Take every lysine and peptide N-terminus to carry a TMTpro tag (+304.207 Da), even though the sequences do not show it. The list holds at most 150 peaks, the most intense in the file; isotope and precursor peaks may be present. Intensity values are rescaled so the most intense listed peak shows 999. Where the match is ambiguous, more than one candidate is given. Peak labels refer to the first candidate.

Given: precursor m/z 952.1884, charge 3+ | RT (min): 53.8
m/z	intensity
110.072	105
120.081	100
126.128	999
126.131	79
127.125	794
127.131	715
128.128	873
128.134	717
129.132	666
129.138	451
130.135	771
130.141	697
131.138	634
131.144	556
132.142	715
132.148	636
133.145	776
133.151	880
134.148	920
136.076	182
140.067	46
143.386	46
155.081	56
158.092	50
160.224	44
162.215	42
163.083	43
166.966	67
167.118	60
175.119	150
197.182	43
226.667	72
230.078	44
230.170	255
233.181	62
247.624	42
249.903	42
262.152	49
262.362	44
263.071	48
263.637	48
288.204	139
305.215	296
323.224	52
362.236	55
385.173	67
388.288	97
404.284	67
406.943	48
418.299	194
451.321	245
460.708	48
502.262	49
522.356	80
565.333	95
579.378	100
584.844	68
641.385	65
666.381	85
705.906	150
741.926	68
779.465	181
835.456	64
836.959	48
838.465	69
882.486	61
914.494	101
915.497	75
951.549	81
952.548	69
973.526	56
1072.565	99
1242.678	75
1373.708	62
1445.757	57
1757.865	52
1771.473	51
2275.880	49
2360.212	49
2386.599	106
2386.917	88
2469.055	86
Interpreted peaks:
- 175.119: y1 +R
- 288.204: y2 +I
- 914.494: y8
- 1072.565: y10 +GT
- 1242.678: y12 +GL
- 1373.708: y13 +M
- 584.844: b5^2
- 641.385: b6^2 +L
- 705.906: b7^2 +E
- 835.456: b10^2 +AMG
- 158.092: y1-NH3
- 385.173: int. PSEA
- 305.215: whole tag
- 126.128: tag reporter
- 126.131: tag reporter
- 127.125: tag reporter
- 127.131: tag reporter
- 128.128: tag reporter
- 128.134: tag reporter
- 129.132: tag reporter
- 129.138: tag reporter
- 130.135: tag reporter
- 130.141: tag reporter
- 131.138: tag reporter
- 131.144: tag reporter
- 132.142: tag reporter
- 132.148: tag reporter
- 133.145: tag reporter
- 133.151: tag reporter
- 134.148: tag reporter
- 915.497: y8 iso1
Match: SSQKELEAMGLGTPSEAIEIR
Probability: 99%
PTMs: only the fixed ones; Monoisotopic mass: 2853.5403 Da; Precursor mass error: +1.1 ppm; Matched intensity: 77%; Backbone bonds with an ion: 10 of 20; Observed mass: 2853.543 Da; Residues the ladder does not order: S1-E5, G12-T13, P14-E19

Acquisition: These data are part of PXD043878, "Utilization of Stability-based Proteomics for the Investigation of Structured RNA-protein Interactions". The sample is from Homo sapiens. Sample details: strain: LNCaP; material: nuclear lysate. The digesting enzyme was trypsin. MS2 spectra: HCD, acquired on Orbitrap Exploris 480.